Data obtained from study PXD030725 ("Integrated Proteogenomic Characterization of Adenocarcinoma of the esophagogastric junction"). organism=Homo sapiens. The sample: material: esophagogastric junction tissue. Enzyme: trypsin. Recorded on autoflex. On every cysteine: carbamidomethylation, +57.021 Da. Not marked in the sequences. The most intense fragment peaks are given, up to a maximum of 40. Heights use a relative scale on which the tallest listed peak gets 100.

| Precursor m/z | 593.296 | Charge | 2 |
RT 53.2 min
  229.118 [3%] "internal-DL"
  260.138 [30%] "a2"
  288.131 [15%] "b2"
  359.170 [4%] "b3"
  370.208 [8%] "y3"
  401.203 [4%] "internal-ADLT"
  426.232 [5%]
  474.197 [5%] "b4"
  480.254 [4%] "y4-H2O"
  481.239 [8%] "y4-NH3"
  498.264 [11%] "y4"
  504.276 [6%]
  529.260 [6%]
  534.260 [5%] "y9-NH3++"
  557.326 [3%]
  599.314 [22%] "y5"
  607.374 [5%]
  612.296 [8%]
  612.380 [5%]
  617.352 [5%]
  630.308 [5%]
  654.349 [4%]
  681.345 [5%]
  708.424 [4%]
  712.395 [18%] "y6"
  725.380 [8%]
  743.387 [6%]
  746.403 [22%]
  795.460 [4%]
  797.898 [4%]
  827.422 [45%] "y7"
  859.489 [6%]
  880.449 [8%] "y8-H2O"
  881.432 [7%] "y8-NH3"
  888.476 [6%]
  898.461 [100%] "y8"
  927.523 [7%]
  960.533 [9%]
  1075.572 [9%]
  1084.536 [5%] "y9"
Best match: TWADLTQTLH
Probability correct: 0.99
Mods: none
Elemental formula: C53H80N14O17
Backbone bonds with an ion: 7 of 9
Protein match: Potassium-transporting ATPase subunit beta (ATP4B, P51164)
Protein's organism: Homo sapiens
Neutral mass: 1184.577 Da
Residues whose order the peaks leave open: T8-H10